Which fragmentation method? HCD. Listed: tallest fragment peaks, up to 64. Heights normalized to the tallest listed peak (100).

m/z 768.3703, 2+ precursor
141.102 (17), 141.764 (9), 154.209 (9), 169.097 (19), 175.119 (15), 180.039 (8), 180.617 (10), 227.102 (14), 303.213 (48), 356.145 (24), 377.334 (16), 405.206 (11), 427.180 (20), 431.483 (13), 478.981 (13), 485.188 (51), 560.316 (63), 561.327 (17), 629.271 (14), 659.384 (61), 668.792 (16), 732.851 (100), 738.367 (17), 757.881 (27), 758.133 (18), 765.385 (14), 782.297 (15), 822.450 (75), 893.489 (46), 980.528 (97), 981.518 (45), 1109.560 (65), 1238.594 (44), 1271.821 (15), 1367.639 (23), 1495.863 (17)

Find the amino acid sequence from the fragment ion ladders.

Taking the precursor at m/z 768.3703 with its charge of 2+, we get a neutral mass of 1534.726 Da.

y series, reading in from the C-terminus, initial value water plus a proton (19.018):
y1 175.119: +156.101 = R
y2 303.213: +128.094 = K
y? 560.316: +257.103 = a gap, perhaps A + W, or C(+57.02) + P, or E + Q
y? 659.384: +99.068 = V
y? 822.450: +163.066 = Y
y? 893.489: +71.039 = A
y? 980.528: +87.039 = S
y? 1109.560: +129.032 = E
y? 1238.594: +129.034 = E
y? 1367.639: +129.045 = E
Going from the last y ion to the whole peptide (MH+): 168.09 = a gap, perhaps A + P

Starting from a proton (1.007), the b series reads from the N-terminus:
b2 169.097: +168.090 = a gap, perhaps A + P
b4 427.180: +258.083 = tentatively E + E

From these steps alone: <gap 168.090>EEESAYV<gap 257.103>KR.

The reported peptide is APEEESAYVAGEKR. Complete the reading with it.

Gap 168.090 -> AP (168.090)
Gap 257.103 -> AGE (257.101)
Its calculated mass is 1534.726 Da, and the precursor gives 1534.726.

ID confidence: 99%
Peak identities:
141.102,a2
169.097,b2
175.119,y1
227.102,internal PE
303.213,y2
356.145,internal PEE
427.180,b4
485.188,internal PEEE
560.316,y5
659.384,y6
732.851,y13++
822.450,y7
893.489,y8
980.528,y9
1109.560,y10
1238.594,y11
1367.639,y12